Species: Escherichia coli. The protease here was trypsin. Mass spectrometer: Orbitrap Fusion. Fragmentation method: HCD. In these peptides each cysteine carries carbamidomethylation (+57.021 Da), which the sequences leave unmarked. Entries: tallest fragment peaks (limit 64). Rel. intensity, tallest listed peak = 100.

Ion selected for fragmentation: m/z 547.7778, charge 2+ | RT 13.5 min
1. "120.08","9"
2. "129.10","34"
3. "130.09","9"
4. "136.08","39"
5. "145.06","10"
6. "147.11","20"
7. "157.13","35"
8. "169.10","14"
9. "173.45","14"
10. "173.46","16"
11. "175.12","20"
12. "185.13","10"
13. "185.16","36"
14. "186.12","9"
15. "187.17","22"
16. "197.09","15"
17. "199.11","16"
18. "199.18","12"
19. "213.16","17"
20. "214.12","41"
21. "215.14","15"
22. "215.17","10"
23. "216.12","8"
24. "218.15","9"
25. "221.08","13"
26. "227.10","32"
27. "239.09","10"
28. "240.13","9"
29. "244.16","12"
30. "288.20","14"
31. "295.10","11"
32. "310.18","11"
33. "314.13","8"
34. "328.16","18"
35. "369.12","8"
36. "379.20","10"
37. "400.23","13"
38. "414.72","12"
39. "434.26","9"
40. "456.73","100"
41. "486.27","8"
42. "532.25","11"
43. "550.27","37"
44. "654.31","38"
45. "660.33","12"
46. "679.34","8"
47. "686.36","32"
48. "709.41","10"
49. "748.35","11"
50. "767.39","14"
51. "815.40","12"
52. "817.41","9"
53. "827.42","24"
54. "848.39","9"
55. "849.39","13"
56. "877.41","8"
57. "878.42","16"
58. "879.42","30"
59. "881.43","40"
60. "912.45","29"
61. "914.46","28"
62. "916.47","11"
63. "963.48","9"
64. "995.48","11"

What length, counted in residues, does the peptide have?
9 residues in total.

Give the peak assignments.
147.11 → y1+
310.18 → y2+
654.31 → y5+
767.39 → y6+
881.43 → y7+
995.48 → y8+
214.12 → b2+
328.16 → b3+
129.10 → y1-H2O+
130.09 → y1-NH3+
197.09 → b2-NH3+
186.12 → a2+
136.08 → imm. Y

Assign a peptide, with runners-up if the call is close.
VNNLSEQYK, 0.99

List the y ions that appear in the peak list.
y1, y2, y5, y6, y7 and y8.

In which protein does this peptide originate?
Probable protease SohB (sohB, P0AG14), residues 44 to 52.

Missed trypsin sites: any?
No.